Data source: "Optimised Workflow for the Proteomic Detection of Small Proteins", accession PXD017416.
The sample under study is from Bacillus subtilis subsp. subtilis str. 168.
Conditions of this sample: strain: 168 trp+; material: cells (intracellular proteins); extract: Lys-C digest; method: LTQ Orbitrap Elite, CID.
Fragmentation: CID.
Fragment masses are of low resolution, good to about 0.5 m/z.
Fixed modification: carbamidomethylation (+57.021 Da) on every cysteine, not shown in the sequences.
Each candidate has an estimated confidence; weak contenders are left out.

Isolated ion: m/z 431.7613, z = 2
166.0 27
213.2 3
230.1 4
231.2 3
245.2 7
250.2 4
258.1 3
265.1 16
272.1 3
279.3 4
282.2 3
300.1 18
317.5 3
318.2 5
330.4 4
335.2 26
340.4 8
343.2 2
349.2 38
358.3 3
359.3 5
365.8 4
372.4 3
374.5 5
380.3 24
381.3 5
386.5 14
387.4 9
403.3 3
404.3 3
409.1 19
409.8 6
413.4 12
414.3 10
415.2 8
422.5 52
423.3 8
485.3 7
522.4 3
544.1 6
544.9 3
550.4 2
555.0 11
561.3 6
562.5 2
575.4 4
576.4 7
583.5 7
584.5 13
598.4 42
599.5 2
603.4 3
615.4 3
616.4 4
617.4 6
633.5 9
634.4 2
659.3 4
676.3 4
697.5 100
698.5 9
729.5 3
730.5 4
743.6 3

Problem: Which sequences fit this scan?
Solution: TQRVLVF (confidence 98%)

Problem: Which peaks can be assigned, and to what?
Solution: 697.5 b6+ | 422.5 parent-H2O++ | 598.4 b5+ | 349.2 b6++ | 166.0 y1+ | 265.1 y2+ | 633.5 y5+ | 698.5 b6+ M+1 | 485.3 b4+ | 230.1 b2+ | 616.4 y5-NH3+ | 358.3 a3+ | 213.2 b2-NH3+ | 599.5 b5+ M+1 | 634.4 y5+ M+1

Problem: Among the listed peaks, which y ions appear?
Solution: y1, y2 and y5.

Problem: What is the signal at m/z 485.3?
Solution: Ion: b4+. m/z: 485.3. Corresponds to the first 4 residues (TQRV), charge 1+.